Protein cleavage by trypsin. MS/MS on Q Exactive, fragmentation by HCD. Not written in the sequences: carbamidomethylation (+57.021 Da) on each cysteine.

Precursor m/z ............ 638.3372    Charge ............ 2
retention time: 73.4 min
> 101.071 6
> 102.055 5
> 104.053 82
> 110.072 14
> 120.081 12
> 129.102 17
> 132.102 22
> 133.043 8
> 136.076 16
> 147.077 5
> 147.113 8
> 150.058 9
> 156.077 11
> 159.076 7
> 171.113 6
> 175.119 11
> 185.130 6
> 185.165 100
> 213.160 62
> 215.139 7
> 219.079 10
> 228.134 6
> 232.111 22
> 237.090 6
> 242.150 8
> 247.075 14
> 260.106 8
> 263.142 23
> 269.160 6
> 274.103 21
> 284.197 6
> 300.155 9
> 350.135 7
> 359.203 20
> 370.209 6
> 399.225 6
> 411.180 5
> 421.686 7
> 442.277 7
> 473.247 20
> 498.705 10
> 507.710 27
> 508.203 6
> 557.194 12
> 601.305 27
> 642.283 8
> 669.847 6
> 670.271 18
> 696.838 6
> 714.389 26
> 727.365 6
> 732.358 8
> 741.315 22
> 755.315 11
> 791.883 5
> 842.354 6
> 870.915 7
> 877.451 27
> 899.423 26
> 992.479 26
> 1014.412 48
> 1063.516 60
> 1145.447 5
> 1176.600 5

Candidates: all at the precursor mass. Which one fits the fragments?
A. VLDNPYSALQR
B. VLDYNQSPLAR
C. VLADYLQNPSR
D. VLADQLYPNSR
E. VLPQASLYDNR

VLADYLQNPSR, option C. Number of matched b and y ions: 4 for A, 4 for B, 12 for C, 9 for D and 4 for E.

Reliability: firm
Fragment ions: 185.165 [a(2)], 213.160 [b(2)], 1063.516 [y(9)], 601.305 [y(5)], 877.451 [y(7)], 714.389 [y(6)], 992.479 [y(8)], 359.203 [y(3)], 473.247 [y(4)], 136.076 [Y immonium], 175.119 [y(1)], 300.155 [internal-LAD], 350.135 [internal-ADY], 101.071 [Q immonium], 284.197 [b(3)], 399.225 [b(4)], 1176.600 [y(10)]